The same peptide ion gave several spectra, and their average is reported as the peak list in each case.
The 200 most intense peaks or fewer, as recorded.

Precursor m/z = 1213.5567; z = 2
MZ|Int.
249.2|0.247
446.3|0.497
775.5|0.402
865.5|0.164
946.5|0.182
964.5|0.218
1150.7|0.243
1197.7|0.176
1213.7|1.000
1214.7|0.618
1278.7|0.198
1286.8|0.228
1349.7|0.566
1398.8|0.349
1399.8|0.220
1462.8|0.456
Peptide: TM(ox)GATGDTNVLAQM(ox)IDEAEGLEK [strong]
Modified residues: oxidation on M2 and oxidation on M14; Calculated mass: 2425.0989 Da; Explained intensity: 55%; Cleavages seen: 8 of 22; Order not fixed by the main ion series: T1-M2, G3-N9, M14-D16, E17-E19, G20-K23
Fragment ions:
* 1349.7 = y12
* 446.3 = y4
* 1462.8 = y13
* 775.5 = y7
* 249.2 = b2
* 1150.7 = y10
* 964.5 = b10
* 1278.7 = y11
* 946.5 = b10-H2O or y17^2+
* 865.5 = b9

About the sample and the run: The sample was sourced from Zea mays. MS2 fragmentation method: HCD. Low-resolution MS/MS; allow 0.5 m/z on fragment masses.